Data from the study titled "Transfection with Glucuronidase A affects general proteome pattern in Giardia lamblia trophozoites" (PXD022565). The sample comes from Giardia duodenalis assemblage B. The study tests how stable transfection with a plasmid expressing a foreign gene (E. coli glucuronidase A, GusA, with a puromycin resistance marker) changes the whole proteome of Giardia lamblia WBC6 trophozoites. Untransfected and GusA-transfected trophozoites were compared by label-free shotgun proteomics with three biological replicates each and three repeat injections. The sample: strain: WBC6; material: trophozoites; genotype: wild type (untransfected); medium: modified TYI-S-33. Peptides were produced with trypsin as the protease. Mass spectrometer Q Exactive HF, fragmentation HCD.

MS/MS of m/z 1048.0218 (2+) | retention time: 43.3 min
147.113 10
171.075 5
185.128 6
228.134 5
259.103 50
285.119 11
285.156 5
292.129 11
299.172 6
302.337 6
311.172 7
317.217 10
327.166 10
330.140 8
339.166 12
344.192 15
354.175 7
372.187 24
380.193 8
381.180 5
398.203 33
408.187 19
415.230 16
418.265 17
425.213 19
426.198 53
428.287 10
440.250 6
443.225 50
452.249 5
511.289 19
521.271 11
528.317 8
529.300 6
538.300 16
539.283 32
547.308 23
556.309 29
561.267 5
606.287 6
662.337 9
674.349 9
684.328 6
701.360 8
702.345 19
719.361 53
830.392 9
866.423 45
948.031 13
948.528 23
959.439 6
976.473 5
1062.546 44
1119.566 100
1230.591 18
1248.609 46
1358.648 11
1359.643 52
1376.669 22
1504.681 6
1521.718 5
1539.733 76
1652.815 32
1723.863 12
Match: SGNLALYQEGPVFGDETGIK
P(correct): 0.99
Modifications: none | Formula: C93H143N23O32 | Error: +1.0 ppm | Share of listed intensity explained: 68% | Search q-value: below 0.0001 | Precursor neutral mass: 2094.029 Da | Order not shown by the fragments: S1-N3, Y7-Q8, P11-V12, F13-G14, G18-I19
What each peak is:
147.11 → y1
185.13 → LA internal
228.13 → NL internal
259.10 → b3
285.16 → GNL internal
292.13 → YQ internal
299.17 → NLA internal
317.22 → y3
344.19 → a4
354.18 → b4-H2O
372.19 → b4
415.23 → a5
418.27 → y4
425.21 → b5-H2O
426.20 → b5-NH3
443.23 → b5
529.30 → y5-H2O
538.30 → b6-H2O
539.28 → b6-NH3
547.31 → y5
556.31 → b6
662.34 → y6
701.36 → b7-H2O
702.35 → b7-NH3
866.42 → y8
959.44 → b9-NH3
976.47 → b9
1062.55 → y10
1119.57 → y11
1230.59 → y12-H2O
1248.61 → y12
1521.72 → y14-H2O
1539.73 → y14
1652.82 → y15
1723.86 → y16